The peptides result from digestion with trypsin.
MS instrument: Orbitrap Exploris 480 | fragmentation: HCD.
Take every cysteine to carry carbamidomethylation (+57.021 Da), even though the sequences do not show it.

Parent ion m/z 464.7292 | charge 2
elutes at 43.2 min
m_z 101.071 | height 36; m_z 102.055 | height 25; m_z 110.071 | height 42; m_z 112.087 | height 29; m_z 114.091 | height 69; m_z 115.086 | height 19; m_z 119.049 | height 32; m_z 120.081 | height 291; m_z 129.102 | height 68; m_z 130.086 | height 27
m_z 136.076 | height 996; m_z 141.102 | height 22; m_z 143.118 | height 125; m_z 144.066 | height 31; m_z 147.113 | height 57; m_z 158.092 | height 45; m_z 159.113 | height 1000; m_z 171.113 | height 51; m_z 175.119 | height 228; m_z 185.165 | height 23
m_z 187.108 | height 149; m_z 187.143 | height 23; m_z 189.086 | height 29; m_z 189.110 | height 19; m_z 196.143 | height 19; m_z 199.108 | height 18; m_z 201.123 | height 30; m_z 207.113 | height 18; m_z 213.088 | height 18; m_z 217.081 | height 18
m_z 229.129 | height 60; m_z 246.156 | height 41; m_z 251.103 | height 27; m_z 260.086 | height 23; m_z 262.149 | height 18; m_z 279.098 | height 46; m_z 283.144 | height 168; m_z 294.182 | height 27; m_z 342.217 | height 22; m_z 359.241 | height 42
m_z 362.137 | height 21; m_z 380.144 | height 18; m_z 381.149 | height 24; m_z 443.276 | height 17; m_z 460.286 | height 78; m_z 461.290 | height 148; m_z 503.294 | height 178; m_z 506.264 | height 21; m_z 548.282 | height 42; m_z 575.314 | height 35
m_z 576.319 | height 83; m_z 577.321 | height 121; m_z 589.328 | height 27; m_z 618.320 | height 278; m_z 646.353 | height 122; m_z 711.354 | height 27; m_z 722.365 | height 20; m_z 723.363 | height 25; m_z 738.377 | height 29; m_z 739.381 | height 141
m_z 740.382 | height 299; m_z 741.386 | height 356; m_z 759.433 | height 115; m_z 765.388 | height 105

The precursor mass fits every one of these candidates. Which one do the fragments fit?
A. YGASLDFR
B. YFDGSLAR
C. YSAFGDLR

Which one? B, YFDGSLAR. The matched b and y ions number 2 for A, 6 for B and 3 for C.

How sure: 99%
Labelled peaks:
112.087	Imm-R-NH3
120.081	Imm-F
136.076	Imm-Y
158.092	y1-NH3
175.119	y1
229.129	y2-NH3
246.156	y2
260.086	internal DGS
283.144	a2
342.217	y3-NH3
359.241	y3
503.294	y5
618.320	y6
765.388	y7